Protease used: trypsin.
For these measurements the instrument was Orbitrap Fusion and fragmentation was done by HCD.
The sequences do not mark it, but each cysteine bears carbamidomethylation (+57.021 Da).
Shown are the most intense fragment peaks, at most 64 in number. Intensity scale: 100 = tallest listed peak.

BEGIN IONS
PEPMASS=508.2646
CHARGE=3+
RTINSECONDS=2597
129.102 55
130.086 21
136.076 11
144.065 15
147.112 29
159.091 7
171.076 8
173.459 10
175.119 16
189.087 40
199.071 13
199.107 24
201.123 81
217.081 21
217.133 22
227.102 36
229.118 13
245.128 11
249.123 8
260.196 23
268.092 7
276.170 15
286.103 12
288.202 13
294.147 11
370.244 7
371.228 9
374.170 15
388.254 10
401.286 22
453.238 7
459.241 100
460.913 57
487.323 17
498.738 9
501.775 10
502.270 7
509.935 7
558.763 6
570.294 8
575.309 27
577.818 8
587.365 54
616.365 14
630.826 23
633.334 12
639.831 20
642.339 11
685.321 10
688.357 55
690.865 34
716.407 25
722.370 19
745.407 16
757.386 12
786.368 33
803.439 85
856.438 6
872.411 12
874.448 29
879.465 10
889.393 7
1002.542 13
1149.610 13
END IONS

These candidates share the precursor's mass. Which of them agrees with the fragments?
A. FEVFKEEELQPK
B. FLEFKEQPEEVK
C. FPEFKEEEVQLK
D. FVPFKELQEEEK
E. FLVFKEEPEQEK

The answer is C. b and y ions with a match: 2 for A, 2 for B, 15 for C, 2 for D and 2 for E.

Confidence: near certain
Fragment annotation: 459.241 y11(3+) | 688.357 y11(2+) | 129.102 y1-H2O | 147.112 y1 | 874.448 y7 | 575.309 y9(2+) | 260.196 y2 | 630.826 y10-H2O(2+) | 217.133 a2 | 130.086 y1-NH3 | 639.831 y10(2+) | 487.323 y4 | 745.407 y6 | 374.170 b3 | 616.365 y5 | 1149.610 y9 | 1002.542 y8 | 245.128 b2 | 388.254 y3 | 501.775 y8(2+) | 371.228 y3-NH3 | 370.244 y3-H2O | 856.438 y7-H2O